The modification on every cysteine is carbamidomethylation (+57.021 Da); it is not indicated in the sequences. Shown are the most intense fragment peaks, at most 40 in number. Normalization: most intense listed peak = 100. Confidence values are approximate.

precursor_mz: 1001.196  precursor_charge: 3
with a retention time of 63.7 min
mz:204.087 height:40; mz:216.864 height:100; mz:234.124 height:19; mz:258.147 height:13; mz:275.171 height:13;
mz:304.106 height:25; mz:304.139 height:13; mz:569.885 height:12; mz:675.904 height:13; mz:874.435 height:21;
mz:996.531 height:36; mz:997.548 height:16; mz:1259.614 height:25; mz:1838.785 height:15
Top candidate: AEELRQGLVPLVNSVHGSQLGNAEDLQK
Probability: 60%
Close rivals: other, probability 40%
Neutral mass: 3000.566 Da
Fragment annotation: 275.171 = y2, 874.435 = y8, 1259.614 = y12, 996.531 = b9, 258.147 = y2-NH3

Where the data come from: Taxonomy: Bos taurus. The sample: material: anterior pituitary; time: 21 weeks of age. Digest: trypsin. Precursors were fragmented using HCD; instrument: Q Exactive HF.